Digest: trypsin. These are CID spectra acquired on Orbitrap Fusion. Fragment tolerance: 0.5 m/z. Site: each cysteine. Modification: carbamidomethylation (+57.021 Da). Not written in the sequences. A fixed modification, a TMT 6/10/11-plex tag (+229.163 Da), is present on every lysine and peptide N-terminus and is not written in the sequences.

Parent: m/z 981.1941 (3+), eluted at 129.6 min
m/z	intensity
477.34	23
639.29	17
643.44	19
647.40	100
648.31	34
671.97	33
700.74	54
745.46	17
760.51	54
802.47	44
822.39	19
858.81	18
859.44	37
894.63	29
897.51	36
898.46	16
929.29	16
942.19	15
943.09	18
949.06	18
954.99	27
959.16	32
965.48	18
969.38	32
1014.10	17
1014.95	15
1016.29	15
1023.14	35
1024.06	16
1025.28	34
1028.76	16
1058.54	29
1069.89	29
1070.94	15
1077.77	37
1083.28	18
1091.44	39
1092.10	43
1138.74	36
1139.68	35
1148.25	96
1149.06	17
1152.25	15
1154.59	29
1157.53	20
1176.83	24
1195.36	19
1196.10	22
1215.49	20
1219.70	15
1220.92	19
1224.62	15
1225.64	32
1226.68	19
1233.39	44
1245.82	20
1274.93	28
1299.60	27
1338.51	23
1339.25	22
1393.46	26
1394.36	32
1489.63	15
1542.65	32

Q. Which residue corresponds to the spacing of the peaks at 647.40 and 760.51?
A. The distance between the peaks is 113.11, which fits the residue mass of leucine or isoleucine (L/I), 113.08.

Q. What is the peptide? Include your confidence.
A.
1. SNAHYNLQNAFNLAEQHLGLTK: very high, 99%

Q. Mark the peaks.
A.
647.40: y4
1148.25: b18^2
760.51: y5
1233.39: b20^2
802.47: b12^2
1091.44: b17^2
897.51: y6
1023.14: b16^2
648.31: y4+i
671.97: b10^2
959.16: b15^2
1225.64: y9
1154.59: y8
894.63: b14^2
1176.83: b19^2
477.34: y2
1157.53: b8
822.39: b20^3
1226.68: y9+i
1220.92: y19^2
858.81: b13^2
745.46: b11^2
639.29: b4
898.46: y6+i
1152.25: y18^2
1224.62: b20-NH3^2 or b20-H2O^2
1489.63: b11

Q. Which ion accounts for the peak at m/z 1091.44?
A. m/z 1091.44 is labelled b17^2, which refers to the first 17 residues (SNAHYNLQNAFNLAEQH), charge 2+.

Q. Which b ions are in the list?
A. b4, b8, b10, b11, b12, b13, b14, b15, b16, b17, b18, b19 and b20.

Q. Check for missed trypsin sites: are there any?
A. No.

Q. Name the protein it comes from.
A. Spectrin beta chain, non-erythrocytic 1 (SPTBN1, Q01082), residues 228 to 249.